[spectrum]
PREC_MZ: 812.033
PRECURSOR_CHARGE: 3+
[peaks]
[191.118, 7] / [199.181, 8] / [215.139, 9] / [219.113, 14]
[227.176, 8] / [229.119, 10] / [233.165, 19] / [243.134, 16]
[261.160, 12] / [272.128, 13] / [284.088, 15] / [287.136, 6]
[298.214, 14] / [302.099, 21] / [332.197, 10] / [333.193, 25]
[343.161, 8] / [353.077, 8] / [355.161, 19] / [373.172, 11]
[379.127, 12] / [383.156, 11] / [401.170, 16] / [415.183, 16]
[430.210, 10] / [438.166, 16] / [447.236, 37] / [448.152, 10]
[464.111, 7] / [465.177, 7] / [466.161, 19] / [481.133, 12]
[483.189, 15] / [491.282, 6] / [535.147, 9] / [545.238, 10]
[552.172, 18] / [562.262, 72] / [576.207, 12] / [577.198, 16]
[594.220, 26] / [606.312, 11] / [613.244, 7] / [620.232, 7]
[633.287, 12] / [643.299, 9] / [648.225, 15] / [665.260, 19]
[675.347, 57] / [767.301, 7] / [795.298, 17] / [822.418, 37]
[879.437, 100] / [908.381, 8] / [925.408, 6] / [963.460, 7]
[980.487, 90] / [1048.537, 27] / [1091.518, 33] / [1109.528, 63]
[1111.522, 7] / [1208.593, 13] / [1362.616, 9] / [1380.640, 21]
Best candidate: LC[Trioxidation]NSQAFIEGDVETGFIDNWK
Confidence: 85%
Modified residues: trioxidation on C2 | Theoretical neutral mass: 2433.0795 Da | Explained intensity: 80% | Backbone bonds with an ion: 15 of 20 | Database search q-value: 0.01 | Source protein: Uncharacterized protein (SMACR_01282, A0A8S8ZXI4) | Residues: 481-501 | Observed mass: 2433.077 Da | Order taken from the database: L1-N3, F7-I8, G10-D11, W20-K21
Interpreted peaks:
| m/z | ion |
|---|---|
| 333.193 | y(2) |
| 447.236 | y(3) |
| 562.262 | y(4) |
| 675.347 | y(5) |
| 822.418 | y(6) |
| 879.437 | y(7) |
| 980.487 | y(8) |
| 1109.528 | y(9) |
| 1208.593 | y(10) |
| 1380.640 | y(12) |
| 379.127 | b(3) |
| 466.161 | b(4) |
| 594.220 | b(5) |
| 665.260 | b(6) |
| 925.408 | b(8) |
| 430.210 | y(3)-NH3 |
| 545.238 | y(4)-NH3 |
| 963.460 | y(8)-NH3 |
| 1091.518 | y(9)-H2O |
| 448.152 | b(4)-H2O |
| 576.207 | b(5)-H2O |
| 577.198 | b(5)-NH3 |
| 648.225 | b(6)-NH3 |
| 795.298 | b(7)-NH3 |
| 908.381 | b(8)-NH3 |
| 438.166 | a(4) |
| 191.118 | internal AF-CO |
| 215.139 | internal IE-CO |
| 219.113 | internal AF |
| 229.119 | internal VE |
| 233.165 | internal FI-CO |
| 243.134 | internal IE |
| 261.160 | internal FI |
| 284.088 | internal EGD-H2O |
| 287.136 | internal SQA |
| 302.099 | internal EGD |
| 332.197 | internal AFI |
| 343.161 | internal IDN |
| 353.077 | internal C[Trioxidation]NS |
| 401.170 | internal EGDV |
| 415.183 | internal IEGD |
| 481.133 | internal C[Trioxidation]NSQ |

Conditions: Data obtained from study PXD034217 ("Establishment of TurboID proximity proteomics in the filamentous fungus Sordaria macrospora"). Sample source (organism): Sordaria macrospora. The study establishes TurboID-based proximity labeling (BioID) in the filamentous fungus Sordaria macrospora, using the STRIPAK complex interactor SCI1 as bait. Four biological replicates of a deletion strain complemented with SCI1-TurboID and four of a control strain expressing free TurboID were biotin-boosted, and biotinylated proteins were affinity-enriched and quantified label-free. Enzyme used for proteolysis: trypsin. Spectrometer: Q Exactive HF. Processing: isotope clusters collapsed and converted to charge 1; other peaks left as measured.